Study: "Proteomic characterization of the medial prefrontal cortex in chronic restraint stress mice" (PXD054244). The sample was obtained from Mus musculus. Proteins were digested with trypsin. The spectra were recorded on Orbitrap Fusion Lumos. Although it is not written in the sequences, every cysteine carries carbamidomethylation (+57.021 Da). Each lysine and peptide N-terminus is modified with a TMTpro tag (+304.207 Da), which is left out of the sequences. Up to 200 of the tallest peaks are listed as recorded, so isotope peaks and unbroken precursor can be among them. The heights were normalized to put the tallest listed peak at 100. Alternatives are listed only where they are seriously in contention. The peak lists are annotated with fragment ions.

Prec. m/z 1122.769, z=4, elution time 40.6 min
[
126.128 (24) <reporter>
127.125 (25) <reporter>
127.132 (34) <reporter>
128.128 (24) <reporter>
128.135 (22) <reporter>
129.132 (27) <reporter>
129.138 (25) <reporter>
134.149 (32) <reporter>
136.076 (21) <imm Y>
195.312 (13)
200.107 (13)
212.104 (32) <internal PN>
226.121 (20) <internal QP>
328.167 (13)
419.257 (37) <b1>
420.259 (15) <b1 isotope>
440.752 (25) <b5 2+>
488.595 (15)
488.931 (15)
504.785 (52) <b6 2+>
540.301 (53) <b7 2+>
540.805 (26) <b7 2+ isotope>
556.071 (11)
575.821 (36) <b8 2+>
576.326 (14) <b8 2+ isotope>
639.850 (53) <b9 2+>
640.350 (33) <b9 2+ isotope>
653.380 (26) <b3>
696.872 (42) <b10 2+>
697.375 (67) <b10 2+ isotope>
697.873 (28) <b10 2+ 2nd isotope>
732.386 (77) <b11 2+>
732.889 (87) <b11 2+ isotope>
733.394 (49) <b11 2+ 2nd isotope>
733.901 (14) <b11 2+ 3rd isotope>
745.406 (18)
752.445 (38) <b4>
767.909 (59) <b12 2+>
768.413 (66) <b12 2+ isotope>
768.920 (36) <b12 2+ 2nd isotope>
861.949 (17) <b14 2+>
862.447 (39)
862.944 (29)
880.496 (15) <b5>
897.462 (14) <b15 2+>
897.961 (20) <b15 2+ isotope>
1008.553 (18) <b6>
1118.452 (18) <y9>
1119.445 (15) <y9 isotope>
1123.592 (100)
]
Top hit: NPHVQQAAQNAAMGAAQGAMNQPQTQYSATPNYTYSNEM
Chance of being right: 0.90
Close rivals: nothing close
Mods: only the fixed ones; Elemental formula: C182[13C]7H288N54[15N]2O65S3; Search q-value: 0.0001; Source protein: Secretory carrier-associated membrane protein 5 (Scamp5, Q9JKD3); Protein positions: 197-235; Species: Mus musculus; Neutral mass: 4487.047 Da; Residues whose order the peaks leave open: P2-H3, M13-G14, A16-T30, P31-M39